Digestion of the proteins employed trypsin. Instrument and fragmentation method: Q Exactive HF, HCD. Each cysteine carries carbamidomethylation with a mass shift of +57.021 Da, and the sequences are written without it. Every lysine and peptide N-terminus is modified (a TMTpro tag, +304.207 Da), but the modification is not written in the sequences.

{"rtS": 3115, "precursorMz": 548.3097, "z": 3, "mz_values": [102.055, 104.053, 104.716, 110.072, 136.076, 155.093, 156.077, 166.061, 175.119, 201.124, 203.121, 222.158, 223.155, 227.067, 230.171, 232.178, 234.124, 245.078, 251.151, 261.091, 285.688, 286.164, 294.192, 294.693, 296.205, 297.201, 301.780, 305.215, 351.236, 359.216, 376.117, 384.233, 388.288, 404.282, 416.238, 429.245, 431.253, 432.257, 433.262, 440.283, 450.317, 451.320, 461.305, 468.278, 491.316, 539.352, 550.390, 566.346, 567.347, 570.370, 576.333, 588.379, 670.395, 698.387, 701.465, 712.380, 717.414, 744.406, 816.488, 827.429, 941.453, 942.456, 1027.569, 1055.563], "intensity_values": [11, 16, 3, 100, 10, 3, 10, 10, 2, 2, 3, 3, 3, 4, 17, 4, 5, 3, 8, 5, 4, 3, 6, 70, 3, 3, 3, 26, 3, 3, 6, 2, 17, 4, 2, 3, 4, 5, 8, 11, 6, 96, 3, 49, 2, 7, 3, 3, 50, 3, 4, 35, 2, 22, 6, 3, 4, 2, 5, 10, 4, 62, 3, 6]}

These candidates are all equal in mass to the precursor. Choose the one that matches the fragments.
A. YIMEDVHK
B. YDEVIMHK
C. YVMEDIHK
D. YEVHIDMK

YVMEDIHK, labeled C.

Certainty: 0.99
Ions assigned: imm. H at 110.072, y1 at 451.320, y2++ at 294.693, b5 at 942.456, b2 at 567.347, b1 at 468.278, y2 at 588.379, cleaved tag at 305.215, b3 at 698.387, imm. M at 104.053, a1 at 440.283, imm. E at 102.055, imm. Y at 136.076, b4 at 827.429, int(IH) at 251.151, a2 at 539.352, int(MED) at 376.117, y3 at 701.465, y4 at 816.488, int(ME) at 261.091, int(ED-H2O) at 227.067, int(IH-CO) at 223.155, int(ED) at 245.078, y3++ at 351.236, y2-H2O at 570.370, a3 at 670.395